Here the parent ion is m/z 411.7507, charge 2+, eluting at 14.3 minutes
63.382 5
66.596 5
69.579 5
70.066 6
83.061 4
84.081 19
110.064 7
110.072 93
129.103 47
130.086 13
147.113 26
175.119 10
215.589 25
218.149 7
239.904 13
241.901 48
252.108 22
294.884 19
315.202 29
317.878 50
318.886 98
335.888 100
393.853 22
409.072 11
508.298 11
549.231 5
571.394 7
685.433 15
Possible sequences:
- HNKKPAK (prob. 0.99)
Modified residues: none; Monoisotopic mass: 821.4872 Da; Backbone bonds with an ion: 5 of 6; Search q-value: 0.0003; From protein: Peroxiredoxin (PF3D7_1027300, Q8IJD0); Position in protein: 381-387; Protein's organism: Plasmodium falciparum; Observed mass: 821.487 Da; Order not shown by the fragments: none
Peak assignments: [(147.113, "y1 +K"), (218.149, "y2 +A"), (315.202, "y3 +P"), (571.394, "y5 +KK"), (685.433, "y6 +N"), (252.108, "b2 +HN"), (508.298, "b4 +KK"), (129.103, "y1-H2O"), (130.086, "y1-NH3"), (70.066, "immonium P"), (84.081, "immonium K-NH3"), (110.072, "immonium H")]

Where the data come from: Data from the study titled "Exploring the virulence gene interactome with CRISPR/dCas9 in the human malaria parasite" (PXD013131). Organism of origin: Plasmodium falciparum 3D7. The study identifies proteins associated with var virulence gene regulatory elements in Plasmodium falciparum by targeting a tagged, catalytically inactive Cas9 to var promoters or introns, cross-linking, and immunoprecipitating chromatin for label-free proteomics. A non-targeted dCas9 strain served as background control, with replicate immunoprecipitations per strain. Sample conditions: strain: 3D7. Cleavage enzyme: trypsin. Instrument: Q Exactive HF-X; fragmentation: HCD.